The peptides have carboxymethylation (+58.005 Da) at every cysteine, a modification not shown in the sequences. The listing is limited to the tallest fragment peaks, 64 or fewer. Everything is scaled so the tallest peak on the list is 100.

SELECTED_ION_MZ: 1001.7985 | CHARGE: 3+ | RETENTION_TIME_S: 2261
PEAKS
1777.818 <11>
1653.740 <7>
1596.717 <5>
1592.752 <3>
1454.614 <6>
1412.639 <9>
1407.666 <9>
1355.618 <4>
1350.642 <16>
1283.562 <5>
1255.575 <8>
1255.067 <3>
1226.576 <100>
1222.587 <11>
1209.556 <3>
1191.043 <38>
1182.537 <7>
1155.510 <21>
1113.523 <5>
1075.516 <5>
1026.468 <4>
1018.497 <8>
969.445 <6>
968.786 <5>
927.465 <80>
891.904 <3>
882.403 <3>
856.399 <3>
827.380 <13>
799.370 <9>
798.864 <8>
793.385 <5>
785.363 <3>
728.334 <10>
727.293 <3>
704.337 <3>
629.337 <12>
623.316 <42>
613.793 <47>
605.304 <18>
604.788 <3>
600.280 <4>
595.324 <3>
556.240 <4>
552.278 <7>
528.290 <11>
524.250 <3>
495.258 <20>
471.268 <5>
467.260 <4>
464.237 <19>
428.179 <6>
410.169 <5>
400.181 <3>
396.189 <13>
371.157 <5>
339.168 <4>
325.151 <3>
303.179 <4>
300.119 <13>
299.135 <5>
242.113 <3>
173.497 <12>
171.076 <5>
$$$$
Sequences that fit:
  GPP[Oxidation]GAVGAP[Oxidation]GPQGFQGP[Oxidation]AGEP[Oxidation]GEP[Oxidation]GQTGPAGAR - 0.50
  GP[Oxidation]PGAVGAP[Oxidation]GPQGFQGP[Oxidation]AGEP[Oxidation]GEP[Oxidation]GQTGPAGAR - 0.20
Observed mass: 3002.374 Da
Peaks accounted for (top candidate):
303.179,y3
471.268,y5
528.290,y6
629.337,y7
927.465,y10
464.237,y10^2+
1113.523,y12
1226.576,y13
613.793,y13^2+
1355.618,y14
1412.639,y15
1596.717,y17
798.864,y17^2+
1653.740,y18
827.380,y18^2+
1191.043,y25^2+
1255.067,y27^2+
325.151,b4
396.189,b5
495.258,b6
552.278,b7
623.316,b8
793.385,b10
1018.497,b12
1075.516,b13
1222.587,b14
1350.642,b15
1407.666,b16
1777.818,b20
1209.556,y13-17
604.788,y13-18^2+
882.403,y19-18^2+
1182.537,y25-17^2+
605.304,b8-18
467.260,a6
595.324,a8
171.076,internal P[Oxidation]G
242.113,internal P[Oxidation]GA
299.135,internal QGP[Oxidation]
300.119,internal GEP[Oxidation]
339.168,internal PP[Oxidation]GA
371.157,internal P[Oxidation]AGE
400.181,internal P[Oxidation]GQT
428.179,internal EP[Oxidation]GQ
600.280,internal P[Oxidation]GPQGF
799.370,y17^2+ iso1
1255.575,y27^2+ iso1

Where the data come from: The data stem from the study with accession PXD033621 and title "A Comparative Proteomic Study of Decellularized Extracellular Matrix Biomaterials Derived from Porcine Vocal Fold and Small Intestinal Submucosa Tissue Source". Sample origin: Sus scrofa. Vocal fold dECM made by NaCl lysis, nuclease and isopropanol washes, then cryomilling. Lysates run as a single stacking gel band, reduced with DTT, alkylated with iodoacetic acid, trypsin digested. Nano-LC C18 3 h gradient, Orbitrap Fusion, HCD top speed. The sample: material: small intestinal submucosa; treatment: decellularized (commercial). For digestion, trypsin was used. The instrument was Orbitrap Fusion.